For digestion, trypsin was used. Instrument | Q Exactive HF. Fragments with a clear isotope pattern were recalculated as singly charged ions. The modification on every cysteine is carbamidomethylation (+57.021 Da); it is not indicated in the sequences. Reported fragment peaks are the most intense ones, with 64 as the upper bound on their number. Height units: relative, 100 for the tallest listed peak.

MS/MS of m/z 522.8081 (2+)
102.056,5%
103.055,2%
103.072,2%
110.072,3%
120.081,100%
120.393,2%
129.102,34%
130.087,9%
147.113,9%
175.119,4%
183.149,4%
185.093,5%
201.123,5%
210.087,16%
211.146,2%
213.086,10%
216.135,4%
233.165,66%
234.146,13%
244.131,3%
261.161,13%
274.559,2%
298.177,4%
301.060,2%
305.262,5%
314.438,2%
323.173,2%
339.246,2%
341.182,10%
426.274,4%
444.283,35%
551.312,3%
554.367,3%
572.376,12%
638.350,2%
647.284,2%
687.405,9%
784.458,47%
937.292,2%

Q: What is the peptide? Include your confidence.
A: IFPDKPISK
Confidence: 99%

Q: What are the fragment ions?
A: F immonium (120.08) | y1-H2O (129.10) | y1-NH3 (130.09) | y1 (147.11) | int PI-CO (183.15) | int PD-CO (185.09) | int IS (201.12) | int PI (211.15) | int PD (213.09) | y2-H2O (216.14) | a2 (233.17) | y2 (234.15) | int DK (244.13) | b2 (261.16) | int PIS (298.18) | b6-NH3++ (341.18) | y4-H2O (426.27) | y4 (444.28) | y5-H2O (554.37) | y5 (572.38) | int PDKPIS (638.35) | y6 (687.41) | y7 (784.46)

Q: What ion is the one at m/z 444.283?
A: m/z 444.283 is due to y4, that is, the last 4 residues (PISK), charge 1+.

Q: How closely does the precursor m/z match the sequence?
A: We calculate m/z 522.8080, so the error is +0.1 ppm.

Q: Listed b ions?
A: b2.